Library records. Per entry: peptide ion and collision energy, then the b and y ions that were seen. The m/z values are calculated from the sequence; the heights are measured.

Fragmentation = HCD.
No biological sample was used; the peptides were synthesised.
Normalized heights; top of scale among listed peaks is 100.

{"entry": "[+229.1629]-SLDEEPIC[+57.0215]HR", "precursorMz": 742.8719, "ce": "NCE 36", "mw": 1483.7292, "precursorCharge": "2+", "mzs": [175.119, 312.178, 317.202, 430.286, 472.209, 545.313, 674.356, 682.345, 803.398, 811.388, 900.451, 940.431, 1013.535, 1055.458, 1168.542, 1173.566, 1310.625], "intensities": [72, 15, 33, 15, 9, 100, 37, 83, 87, 24, 17, 72, 28, 26, 22, 22, 24], "annotation": ["y1", "y2", "b1", "b2", "y3", "b3", "b4", "y5", "b5", "y6", "b6", "y7", "b7", "y8", "y9", "b8", "b9"]}

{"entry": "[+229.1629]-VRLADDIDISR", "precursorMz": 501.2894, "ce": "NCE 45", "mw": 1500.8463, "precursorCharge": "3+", "mzs": [175.119, 243.174, 262.151, 299.716, 329.239, 335.234, 375.235, 392.748, 450.261, 485.340, 490.262, 506.803, 564.317, 603.346, 664.375, 718.373, 784.488, 833.400, 899.515, 904.437, 1017.521, 1127.626], "intensities": [92, 26, 18, 2, 18, 5, 81, 44, 100, 3, 30, 7, 50, 24, 2, 15, 3, 7, 8, 5, 3, 3], "annotation": ["y1", "b2^2", "y2", "b3^2", "b1", "b4^2", "y3", "b5^2", "b6^2", "b2", "y4", "b7^2", "b8^2", "y5", "b10^2", "y6", "b5", "y7", "b6", "y8", "y9", "b8"]}

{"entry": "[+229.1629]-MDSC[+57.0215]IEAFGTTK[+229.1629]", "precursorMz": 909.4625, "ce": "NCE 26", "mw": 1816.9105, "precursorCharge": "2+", "mzs": [361.211, 376.276, 476.238, 477.323, 563.270, 578.371, 635.393, 723.300, 782.461, 836.384, 853.498, 965.427, 982.541, 1036.464, 1095.625, 1183.532, 1240.554, 1255.655, 1341.602, 1342.687, 1442.649, 1457.714], "intensities": [35, 75, 100, 27, 17, 15, 65, 34, 57, 44, 63, 58, 57, 48, 19, 47, 14, 12, 15, 88, 20, 22], "annotation": ["b1", "y1", "b2", "y2", "b3", "y3", "y4", "b4", "y5", "b5", "y6", "b6", "y7", "b7", "y8", "b8", "b9", "y9", "b10", "y10", "b11", "y11"]}

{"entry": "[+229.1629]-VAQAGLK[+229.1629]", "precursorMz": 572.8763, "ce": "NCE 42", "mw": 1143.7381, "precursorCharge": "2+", "mzs": [329.239, 376.276, 400.276, 489.360, 528.334, 546.381, 599.371, 617.418, 656.393, 745.477, 769.477, 816.514], "intensities": [74, 100, 71, 14, 47, 52, 27, 51, 28, 21, 17, 52], "annotation": ["b1", "y1", "b2", "y2", "b3", "y3", "b4", "y4", "b5", "y5", "b6", "y6"]}

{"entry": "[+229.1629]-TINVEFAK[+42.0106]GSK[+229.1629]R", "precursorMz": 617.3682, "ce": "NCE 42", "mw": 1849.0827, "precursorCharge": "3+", "mzs": [175.119, 331.218, 338.719, 423.772, 444.302, 459.290, 532.824, 558.345, 597.346, 646.880, 657.413, 676.430, 703.901, 760.443, 786.456, 838.493, 846.536, 917.573, 933.524, 1004.561, 1064.641, 1193.684, 1292.752], "intensities": [60, 59, 6, 9, 40, 7, 34, 100, 12, 9, 49, 33, 17, 14, 66, 16, 20, 18, 14, 13, 16, 14, 6], "annotation": ["y1", "b1", "y4^2", "y5^2", "b2", "y6^2", "y7^2", "b3", "y8^2", "y9^2", "b4", "y4", "y10^2", "y11^2", "b5", "b11^2", "y5", "y6", "b6", "b7", "y7", "y8", "y9"]}

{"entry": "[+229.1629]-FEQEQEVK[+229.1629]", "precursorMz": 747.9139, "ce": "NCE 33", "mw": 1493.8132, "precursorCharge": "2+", "mzs": [376.276, 377.239, 475.344, 506.281, 604.387, 634.340, 732.445, 763.382, 861.488, 989.547, 1020.484, 1118.589, 1119.552], "intensities": [100, 40, 60, 60, 20, 20, 40, 40, 20, 20, 60, 20, 40], "annotation": ["y1", "b1", "y2", "b2", "y3", "b3", "y4", "b4", "y5", "y6", "b6", "y7", "b7"]}

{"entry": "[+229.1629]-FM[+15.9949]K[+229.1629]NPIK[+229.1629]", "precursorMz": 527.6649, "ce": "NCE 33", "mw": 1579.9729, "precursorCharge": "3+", "mzs": [293.710, 376.276, 377.239, 441.270, 489.360, 498.291, 529.360, 546.817, 586.413, 602.878, 603.359, 700.456], "intensities": [7, 64, 21, 21, 14, 100, 29, 7, 64, 21, 29, 14], "annotation": ["y3^2", "y1", "b1", "b3^2", "y2", "b4^2", "y5^2", "b5^2", "y3", "y6^2", "b6^2", "y4"]}

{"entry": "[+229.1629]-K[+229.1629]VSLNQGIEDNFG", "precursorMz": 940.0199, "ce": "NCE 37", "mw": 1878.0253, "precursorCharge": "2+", "mzs": [223.108, 337.151, 564.861, 587.428, 593.371, 649.913, 686.497, 714.435, 771.948, 773.529, 828.970, 886.613, 1000.656, 1128.714, 1185.736, 1298.820], "intensities": [9, 1, 45, 28, 100, 16, 11, 9, 17, 11, 4, 7, 14, 6, 9, 2], "annotation": ["y2", "y3", "b6^2", "b1", "b7^2", "b8^2", "b2", "b9^2", "b10^2", "b3", "b11^2", "b4", "b5", "b6", "b7", "b8"]}